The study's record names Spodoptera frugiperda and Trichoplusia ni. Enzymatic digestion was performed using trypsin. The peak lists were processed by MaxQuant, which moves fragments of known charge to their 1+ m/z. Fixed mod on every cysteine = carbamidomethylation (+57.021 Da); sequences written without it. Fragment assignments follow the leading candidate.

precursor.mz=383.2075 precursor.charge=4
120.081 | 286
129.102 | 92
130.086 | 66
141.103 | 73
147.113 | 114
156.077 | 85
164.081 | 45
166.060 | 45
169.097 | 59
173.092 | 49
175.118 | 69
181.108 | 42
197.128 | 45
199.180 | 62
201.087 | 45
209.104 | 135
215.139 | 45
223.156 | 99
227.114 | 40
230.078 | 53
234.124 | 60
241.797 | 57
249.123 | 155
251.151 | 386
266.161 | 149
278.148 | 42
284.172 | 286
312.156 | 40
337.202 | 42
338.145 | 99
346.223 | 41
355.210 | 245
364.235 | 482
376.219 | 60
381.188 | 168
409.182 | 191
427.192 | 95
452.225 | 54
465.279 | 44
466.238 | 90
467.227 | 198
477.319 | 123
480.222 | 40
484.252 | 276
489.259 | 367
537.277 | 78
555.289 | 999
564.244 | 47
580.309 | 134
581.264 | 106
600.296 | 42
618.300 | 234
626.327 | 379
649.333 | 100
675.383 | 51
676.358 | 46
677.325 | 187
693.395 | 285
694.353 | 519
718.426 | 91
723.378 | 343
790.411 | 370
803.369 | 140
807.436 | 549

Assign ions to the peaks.
147.11 (y1) | 284.17 (y2) | 355.21 (y3) | 484.25 (y4) | 555.29 (y5) | 278.15 (y5++) | 626.33 (y6) | 723.38 (y7) | 241.80 (y7+++) | 364.24 (b3) | 477.32 (b4) | 693.40 (b6) | 807.44 (b7) | 129.10 (y1-H2O) | 130.09 (y1-NH3) | 266.16 (y2-H2O) | 466.24 (y4-H2O) | 467.23 (y4-NH3) | 537.28 (y5-H2O) | 346.22 (b3-H2O) | 675.38 (b6-H2O) | 790.41 (b7-NH3) | 199.18 (a2) | 141.10 (int. PA-CO) | 169.10 (int. PA) | 173.09 (int. AE-CO) | 181.11 (int. AH-CO) | 197.13 (int. LT-H2O) | 201.09 (int. AE) | 209.10 (int. AH) | 215.14 (int. LT) | 223.16 (int. LH-CO) | 230.08 (int. DN) | 251.15 (int. LH) | 338.15 (int. EAH) | 409.18 (int. AEAH)

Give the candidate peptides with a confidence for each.
ILHLTDNPAAEAHK
Match probability: 95%

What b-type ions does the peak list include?
b3, b4, b6 and b7.